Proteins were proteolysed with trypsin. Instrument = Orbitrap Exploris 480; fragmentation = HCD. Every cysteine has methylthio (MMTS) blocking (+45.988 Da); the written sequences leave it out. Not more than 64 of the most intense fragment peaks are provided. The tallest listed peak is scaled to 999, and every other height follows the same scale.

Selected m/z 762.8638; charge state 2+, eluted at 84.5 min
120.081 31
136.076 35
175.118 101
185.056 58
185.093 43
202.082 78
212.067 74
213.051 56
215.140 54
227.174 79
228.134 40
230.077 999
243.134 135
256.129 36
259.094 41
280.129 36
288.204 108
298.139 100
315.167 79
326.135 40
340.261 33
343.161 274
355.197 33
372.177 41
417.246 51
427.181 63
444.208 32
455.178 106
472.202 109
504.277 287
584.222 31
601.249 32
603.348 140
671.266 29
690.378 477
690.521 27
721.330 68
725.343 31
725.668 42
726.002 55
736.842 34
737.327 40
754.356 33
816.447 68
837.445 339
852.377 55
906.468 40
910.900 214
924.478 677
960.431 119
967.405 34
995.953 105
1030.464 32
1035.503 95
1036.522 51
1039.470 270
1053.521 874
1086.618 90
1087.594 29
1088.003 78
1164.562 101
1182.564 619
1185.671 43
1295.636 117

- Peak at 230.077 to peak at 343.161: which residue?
  The spacing comes out at 113.084. That corresponds to leucine or isoleucine (L/I), residue mass 113.084.

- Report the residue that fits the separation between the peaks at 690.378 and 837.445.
  The residue mass of phenylalanine (F) is 147.068, which matches the gap of 147.067.

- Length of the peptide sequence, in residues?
  Number of residues: 13.

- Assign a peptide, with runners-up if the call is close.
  {"DNLEESFSVSELR": "confident, 99%"}

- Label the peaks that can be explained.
  230.077 (b2); 1053.521 (y9); 924.478 (y8); 1182.564 (y10); 690.378 (y6); 837.445 (y7); 504.277 (y4); 343.161 (b3); 603.348 (y5); 243.134 (internal LE); 1295.636 (y11); 472.202 (b4); 288.204 (y2); 455.178 (b4-NH3); 1164.562 (y10-H2O); 175.118 (y1); 1035.503 (y9-H2O); 315.167 (a3); 202.082 (a2); 212.067 (b2-H2O); 213.051 (b2-NH3); 215.140 (internal LE-CO); 417.246 (y3); 259.094 (internal EE); 372.177 (internal LEE); 228.134 (internal NL); 326.135 (b3-NH3); 906.468 (y8-H2O); 754.356 (parent-NH3^2); 601.249 (b5); 444.208 (a4); 120.081 (imm(F)); 584.222 (b5-NH3)